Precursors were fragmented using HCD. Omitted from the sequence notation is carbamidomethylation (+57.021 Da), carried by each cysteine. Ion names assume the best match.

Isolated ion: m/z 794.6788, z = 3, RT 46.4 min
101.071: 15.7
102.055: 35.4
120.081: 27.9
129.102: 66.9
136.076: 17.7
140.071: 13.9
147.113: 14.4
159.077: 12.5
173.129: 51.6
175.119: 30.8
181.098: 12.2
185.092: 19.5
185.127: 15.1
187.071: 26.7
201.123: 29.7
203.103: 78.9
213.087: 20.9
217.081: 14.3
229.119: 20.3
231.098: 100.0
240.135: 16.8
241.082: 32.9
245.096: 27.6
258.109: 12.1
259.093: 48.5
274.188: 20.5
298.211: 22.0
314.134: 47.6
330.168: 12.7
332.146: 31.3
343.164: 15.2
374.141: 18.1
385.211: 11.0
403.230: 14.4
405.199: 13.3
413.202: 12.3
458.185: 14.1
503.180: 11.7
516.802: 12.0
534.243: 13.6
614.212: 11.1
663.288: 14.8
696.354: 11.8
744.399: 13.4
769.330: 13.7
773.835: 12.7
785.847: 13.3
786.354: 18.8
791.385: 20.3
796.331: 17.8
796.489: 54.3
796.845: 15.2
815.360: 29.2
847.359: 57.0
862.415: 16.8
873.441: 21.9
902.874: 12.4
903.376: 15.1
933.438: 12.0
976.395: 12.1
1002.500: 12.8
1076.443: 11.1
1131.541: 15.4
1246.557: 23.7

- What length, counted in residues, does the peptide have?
  The peptide has 20 residues.

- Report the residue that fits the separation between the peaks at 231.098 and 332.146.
  A gap of 101.048 fits threonine (T), residue mass 101.048.

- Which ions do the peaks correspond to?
  y3 = 405.199; y3(2+) = 203.103; y4 = 534.243; y5 = 663.288; y6 = 791.385; y7 = 862.415; y14(2+) = 847.359; y16(2+) = 976.395; b2 = 231.098; b3 = 332.146; b7 = 786.354; y2-H2O = 259.093; y14-CH4SO(2+) = 815.360; y15-H2O(2+) = 902.874; y15-NH3(2+) = 903.376; b2-H2O = 213.087; b3-H2O = 314.134; b4-H2O = 413.202; int(ETV) = 330.168; int(EPM[Oxidation]) = 374.141; int(EEPM[Oxidation]) = 503.180; imm. E = 102.055

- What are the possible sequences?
    TETVEEPM[Oxidation]EEEEAAKEEKEE: 99%

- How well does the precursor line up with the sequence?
  Referenced to the computed m/z of 794.6723, the error is +8.1 ppm.